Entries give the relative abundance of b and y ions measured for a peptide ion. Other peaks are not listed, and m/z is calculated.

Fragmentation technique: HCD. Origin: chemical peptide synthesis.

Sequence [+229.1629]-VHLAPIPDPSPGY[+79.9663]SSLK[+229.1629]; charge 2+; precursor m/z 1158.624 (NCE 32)
(329.239,25.00) = b1 / (376.276,34.01) = y1 / (466.298,49.00) = b2 / (489.360,7.00) = y2 / (576.392,4.00) = y3 / (579.382,62.99) = b3 / (650.419,100.00) = b4 / (663.424,6.00) = y4 /
(728.850,5.00) = y11^2 / (747.471,7.00) = b5 / (833.918,1.00) = y13^2 / (860.556,41.99) = b6 / (906.453,2.00) = y5 / (994.508,7.00) = y16^2 / (1060.528,25.00) = y7 / (1072.635,70.02) = b8 /
(1244.613,81.01) = y9 / (1256.720,3.00) = b10 / (1456.692,22.00) = y11 / (1666.829,9.00) = y13 / (1737.866,4.00) = y14

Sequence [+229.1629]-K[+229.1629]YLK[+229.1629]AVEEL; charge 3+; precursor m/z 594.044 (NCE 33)
(132.102,38.45) = y1 / (261.145,7.69) = y2 / (294.218,69.25) = b1^2 / (375.749,46.15) = b2^2 / (390.187,7.69) = y3 / (432.291,69.25) = b3^2 / (587.428,15.39) = b1 / (610.920,53.85) = b4^2 /
(646.439,76.90) = b5^2 / (695.973,84.60) = b6^2 / (760.494,100.00) = b7^2 / (825.016,53.85) = b8^2 / (917.551,30.77) = y6 / (1030.635,30.77) = y7 / (1193.698,23.08) = y8

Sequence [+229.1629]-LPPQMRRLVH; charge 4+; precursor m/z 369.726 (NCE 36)
(156.077,34.01) = y1 / (255.145,3.00) = y2 / (343.254,100.00) = b1 / (368.229,1.00) = y3 / (370.225,20.00) = b7^3 / (378.550,2.00) = y9^3 / (406.240,2.00) = y6^2 / (407.920,4.00) = b8^3 /
(440.307,1.00) = b2 / (440.943,1.00) = b9^3 / (470.269,5.00) = y7^2 / (518.795,22.00) = y8^2 / (567.322,7.00) = y9^2 / (611.376,1.00) = b8^2

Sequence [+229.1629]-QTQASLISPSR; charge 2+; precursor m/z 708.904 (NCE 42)
(175.119,89.99) = y1 / (262.151,4.00) = y2 / (358.229,99.02) = b1 / (359.204,42.99) = y3 / (446.236,38.99) = y4 / (459.276,32.01) = b2 / (559.320,27.00) = y5 / (587.335,50.00) = b3 /
(658.372,50.00) = b4 / (672.404,17.00) = y6 / (745.404,100.00) = b5 / (759.436,20.00) = y7 / (830.473,42.99) = y8 / (858.488,56.01) = b6 / (958.532,17.00) = y9 / (971.572,15.00) = b7 /
(1058.604,9.00) = b8 / (1059.579,35.01) = y10 / (1242.689,12.00) = b10

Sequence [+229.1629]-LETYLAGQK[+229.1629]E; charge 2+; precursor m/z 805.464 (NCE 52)
(343.254,60.01) = b1 / (472.297,100.00) = b2 / (505.318,12.00) = y2 / (573.345,64.01) = b3 / (633.377,3.00) = y3 / (690.398,12.00) = y4 / (736.408,31.01) = b4 / (761.435,3.00) = y5 /
(849.492,11.00) = b5 / (920.529,4.00) = b6

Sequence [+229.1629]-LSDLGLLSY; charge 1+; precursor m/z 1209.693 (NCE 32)
(269.113,1.00) = y2 / (343.254,18.01) = b1 / (430.286,11.00) = b2 / (545.313,100.00) = b3 / (658.397,33.01) = b4 / (715.419,79.00) = b5 / (828.503,98.00) = b6 / (941.587,60.01) = b7 /
(1028.619,22.00) = b8

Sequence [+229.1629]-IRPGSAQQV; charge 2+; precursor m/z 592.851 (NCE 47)
(118.086,56.84) = y1 / (246.145,11.36) = y2 / (327.218,20.46) = b4^2 / (343.254,100.00) = b1 / (370.734,38.65) = b5^2 / (406.253,56.84) = b6^2 / (470.282,63.62) = b7^2 / (499.355,56.84) = b2 /
(534.312,18.18) = b8^2 / (686.347,45.46) = y7 / (740.462,50.00) = b5 / (811.499,77.29) = b6 / (842.448,13.64) = y8 / (939.557,54.54) = b7

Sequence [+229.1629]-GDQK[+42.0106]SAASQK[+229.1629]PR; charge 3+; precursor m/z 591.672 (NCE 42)
(175.119,62.01) = y1 / (272.172,54.98) = y2 / (287.192,12.00) = b1 / (350.695,43.99) = b4^2 / (394.211,14.00) = b5^2 / (402.219,100.00) = b2 / (422.764,13.00) = y5^2 / (493.801,14.00) = y7^2 /
(530.277,40.99) = b3 / (537.317,18.01) = y8^2 / (622.370,23.00) = y9^2 / (686.399,38.99) = y10^2 / (700.383,37.99) = b4 / (743.912,20.00) = y11^2 / (751.422,37.99) = b10^2 / (787.415,42.99) = b5 /
(844.520,31.01) = y5 / (858.452,25.00) = b6 / (915.557,37.01) = y6 / (986.594,28.00) = y7 / (1073.626,34.01) = y8 / (1243.732,12.00) = y9

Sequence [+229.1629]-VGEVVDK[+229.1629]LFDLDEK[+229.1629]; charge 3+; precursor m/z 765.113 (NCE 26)
(329.239,10.00) = b1 / (376.276,9.00) = y1 / (505.318,26.00) = y2 / (515.303,6.00) = b3 / (593.366,8.00) = b7^2 / (614.371,3.00) = b4 / (620.345,4.00) = y3 / (649.908,17.00) = b8^2 /
(723.442,13.00) = b9^2 / (733.429,100.00) = y4 / (780.956,83.98) = b10^2 / (790.950,4.00) = y9^2 / (828.466,28.00) = b6 / (837.498,7.00) = b11^2 / (840.485,3.00) = y10^2 / (848.456,8.00) = y5 /
(890.019,8.00) = y11^2 / (895.011,38.99) = b12^2 / (959.532,9.00) = b13^2 / (983.051,17.00) = y13^2 / (995.525,6.00) = y6 / (1108.609,2.00) = y7

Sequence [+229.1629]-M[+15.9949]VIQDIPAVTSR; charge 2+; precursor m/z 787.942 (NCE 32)
(175.119,21.22) = y1 / (262.151,3.03) = y2 / (363.199,6.06) = y3 / (377.206,18.18) = b1 / (476.274,12.12) = b2 / (589.358,9.09) = b3 / (630.357,27.27) = y6 / (717.417,3.03) = b4 /
(743.441,100.00) = y7 / (832.444,33.33) = b5 / (858.468,12.12) = y8 / (945.528,18.18) = b6 / (986.527,24.24) = y9 / (1099.611,27.27) = y10 / (1198.679,24.24) = y11